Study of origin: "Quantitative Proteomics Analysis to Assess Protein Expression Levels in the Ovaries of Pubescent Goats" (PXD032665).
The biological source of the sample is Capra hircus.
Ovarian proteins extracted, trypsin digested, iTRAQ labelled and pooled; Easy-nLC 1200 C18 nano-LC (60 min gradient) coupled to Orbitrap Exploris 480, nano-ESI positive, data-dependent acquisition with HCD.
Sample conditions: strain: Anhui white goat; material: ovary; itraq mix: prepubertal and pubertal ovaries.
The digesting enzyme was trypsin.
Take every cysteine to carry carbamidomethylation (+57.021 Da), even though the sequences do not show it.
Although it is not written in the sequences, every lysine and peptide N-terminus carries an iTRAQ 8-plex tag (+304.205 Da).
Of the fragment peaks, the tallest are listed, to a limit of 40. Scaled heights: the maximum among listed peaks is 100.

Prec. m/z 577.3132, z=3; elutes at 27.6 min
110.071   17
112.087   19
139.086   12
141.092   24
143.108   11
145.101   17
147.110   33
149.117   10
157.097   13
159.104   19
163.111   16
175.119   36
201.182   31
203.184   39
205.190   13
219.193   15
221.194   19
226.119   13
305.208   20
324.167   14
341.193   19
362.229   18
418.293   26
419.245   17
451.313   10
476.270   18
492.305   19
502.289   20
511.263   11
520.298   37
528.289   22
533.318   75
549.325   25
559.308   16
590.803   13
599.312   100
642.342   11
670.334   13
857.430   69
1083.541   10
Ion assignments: [(175.119, "y1"), (528.289, "y4"), (857.430, "y7"), (599.312, "y10^2"), (418.293, "b1"), (533.318, "b2"), (511.263, "y4-17"), (1083.541, "y9-17"), (590.803, "y10-17^2"), (341.193, "int PSR"), (670.334, "int PSRPMT"), (112.087, "imm R-17")]
Candidate: IDPSRPMTPQQR, probability 85%
Modifications: only the fixed ones; Formula: C66[13C]7H124N23[15N]O22S; Calculated monoisotopic mass: 1728.9248 Da; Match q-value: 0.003; Specificity: one end was not made by the enzyme